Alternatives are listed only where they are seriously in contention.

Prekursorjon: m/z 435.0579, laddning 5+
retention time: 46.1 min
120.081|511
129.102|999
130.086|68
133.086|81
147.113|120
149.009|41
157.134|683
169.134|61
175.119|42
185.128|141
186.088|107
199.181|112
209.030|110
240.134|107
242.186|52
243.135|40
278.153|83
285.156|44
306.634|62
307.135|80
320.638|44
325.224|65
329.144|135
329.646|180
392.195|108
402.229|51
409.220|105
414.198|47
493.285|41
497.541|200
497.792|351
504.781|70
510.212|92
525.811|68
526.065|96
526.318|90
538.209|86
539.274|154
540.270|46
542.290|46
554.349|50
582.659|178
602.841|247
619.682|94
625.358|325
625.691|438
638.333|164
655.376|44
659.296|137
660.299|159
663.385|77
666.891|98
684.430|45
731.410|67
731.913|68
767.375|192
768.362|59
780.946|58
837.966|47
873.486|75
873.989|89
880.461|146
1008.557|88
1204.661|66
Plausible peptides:
#1 ALLKANVEKPVKLEVFNMK, probability 99%
Chemical formula: C100H171N25O26S; Calculated mass: 2170.2548 Da; Precursor error: -0.8 ppm; Source protein: Golgi reassembly-stacking protein 1 (GORASP1, Q9BQQ3); Protein positions: 57-75; Species: Homo sapiens; Residues whose order the peaks leave open: A1-L2, P10-V11, V15-F16
Identified fragments: 120.081 (Imm-F) | 129.102 (y1-H2O) | 130.086 (y1-NH3) | 147.113 (y1) | 157.134 (a2) | 185.128 (b2) | 186.088 (internal-AN) | 242.186 (internal-LK) | 243.135 (internal-LE) | 278.153 (y2) | 285.156 (internal-ANV) | 325.224 (internal-KPV) | 392.195 (y3) | 402.229 (y10^3+) | 414.198 (internal-ANVE) | 504.781 (y8^2+) | 582.659 (y15^3+) | 602.841 (y10^2+) | 625.358 (y16^3+) | 625.691 (y16^3+ isotope) | 638.333 (y5) | 666.891 (y11^2+) | 731.410 (y12^2+) | 731.913 (y12^2+ isotope) | 767.375 (y6) | 780.946 (y13^2+) | 837.966 (y14^2+) | 873.486 (y15^2+) | 873.989 (y15^2+ isotope) | 880.461 (y7) | 1008.557 (y8)

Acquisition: In terms of species, the sample is from Homo sapiens. Protease used: trypsin. Method used for fragmentation: HCD.